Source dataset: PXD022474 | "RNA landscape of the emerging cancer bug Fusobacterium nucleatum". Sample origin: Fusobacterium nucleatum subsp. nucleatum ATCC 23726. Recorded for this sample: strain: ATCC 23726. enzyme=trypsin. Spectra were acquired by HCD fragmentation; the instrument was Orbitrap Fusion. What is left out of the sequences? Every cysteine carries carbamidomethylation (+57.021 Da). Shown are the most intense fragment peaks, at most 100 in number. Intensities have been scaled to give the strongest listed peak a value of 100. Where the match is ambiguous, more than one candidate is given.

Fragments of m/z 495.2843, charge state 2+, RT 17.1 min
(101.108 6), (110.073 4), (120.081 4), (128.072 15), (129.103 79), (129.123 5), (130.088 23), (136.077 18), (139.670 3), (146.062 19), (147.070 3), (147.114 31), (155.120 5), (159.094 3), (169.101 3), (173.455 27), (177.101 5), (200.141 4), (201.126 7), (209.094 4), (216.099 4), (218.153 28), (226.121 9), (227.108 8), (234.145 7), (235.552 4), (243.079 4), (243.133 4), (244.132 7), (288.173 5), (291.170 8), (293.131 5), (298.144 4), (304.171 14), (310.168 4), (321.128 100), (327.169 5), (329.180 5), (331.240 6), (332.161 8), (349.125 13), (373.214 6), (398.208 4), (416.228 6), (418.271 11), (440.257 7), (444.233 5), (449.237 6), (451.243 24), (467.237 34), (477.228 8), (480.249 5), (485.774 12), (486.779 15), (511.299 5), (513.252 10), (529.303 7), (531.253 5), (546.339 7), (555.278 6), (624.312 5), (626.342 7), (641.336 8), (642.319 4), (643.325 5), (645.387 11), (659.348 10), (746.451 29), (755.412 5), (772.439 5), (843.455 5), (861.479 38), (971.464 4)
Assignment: KDTVQSIAK (99%)
Backbone bonds with an ion: 7 of 8
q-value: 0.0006
Protein match: Peptidase, M23 family (HMPREF0397_0565, D5RBI0)
Neutral mass: 988.554 Da
Peak labels: y1-H2O 129.103 | y8 861.479 | y1 147.114 | y7 746.451 | y2 218.153 | y1-NH3 130.088 | precursor-NH3^2 486.779 | y4 418.271 | b6 659.348 | b2-H2O 226.121 | b2-NH3 227.108 | b6-H2O 641.336 | y2-NH3 201.126 | b2 244.132 | y5 546.339 | y5-NH3 529.303 | y3 331.240 | a1 101.108 | b5-NH3 555.278 | b8 843.455 | b7-NH3 755.412 | b7 772.439 | b3-H2O 327.169 | b6-NH3 642.319 | y2-H2O 200.141